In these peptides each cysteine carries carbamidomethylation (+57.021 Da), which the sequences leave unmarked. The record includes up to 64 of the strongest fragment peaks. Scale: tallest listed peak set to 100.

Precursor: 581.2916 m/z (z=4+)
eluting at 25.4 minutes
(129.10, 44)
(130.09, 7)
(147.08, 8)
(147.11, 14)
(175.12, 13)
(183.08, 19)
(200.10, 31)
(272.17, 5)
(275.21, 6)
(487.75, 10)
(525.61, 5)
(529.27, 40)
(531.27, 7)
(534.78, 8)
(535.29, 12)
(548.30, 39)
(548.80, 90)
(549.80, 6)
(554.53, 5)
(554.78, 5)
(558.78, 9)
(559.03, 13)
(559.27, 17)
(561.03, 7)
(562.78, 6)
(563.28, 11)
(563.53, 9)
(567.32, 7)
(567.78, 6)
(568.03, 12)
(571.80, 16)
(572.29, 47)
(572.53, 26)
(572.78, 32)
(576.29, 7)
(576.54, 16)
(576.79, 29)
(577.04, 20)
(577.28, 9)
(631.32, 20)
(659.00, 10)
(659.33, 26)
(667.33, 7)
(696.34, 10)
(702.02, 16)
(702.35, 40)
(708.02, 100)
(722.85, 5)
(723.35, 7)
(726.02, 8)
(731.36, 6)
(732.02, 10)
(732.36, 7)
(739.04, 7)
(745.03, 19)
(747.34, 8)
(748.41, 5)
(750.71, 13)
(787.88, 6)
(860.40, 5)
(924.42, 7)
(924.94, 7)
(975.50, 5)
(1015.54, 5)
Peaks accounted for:
147.11,y1
275.21,y2
525.61,y13^3
659.00,y16^3
708.02,y17^3
531.27,y17^4
750.71,y18^3
563.28,y18^4
200.10,b2
747.34,b6
129.10,y1-18
130.09,y1-17
722.85,y12-17^2
183.08,b2-17
576.54,precursor-18^4
576.79,precursor-17^4
563.53,y18^4 13C
577.04,precursor-17^4 13C
577.28,precursor-17^4 13C2
723.35,y12-17^2 13C
Ranked matches: {"AQFERDLQGRDEQSEEKKK via the M+1 peak": "high"}
PTMs: none
Chemical formula: C96H157N31O36
Monoisotopic mass: 2320.1408 Da
From protein: Myosin-9 (MYH9, P35579)
Measured neutral mass: 2321.137 Da (M+1 peak)

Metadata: The origin of the sample is Homo sapiens. The sample: material: cultured breast cancer cells. Digestion was done with trypsin. The fragmentation method was HCD.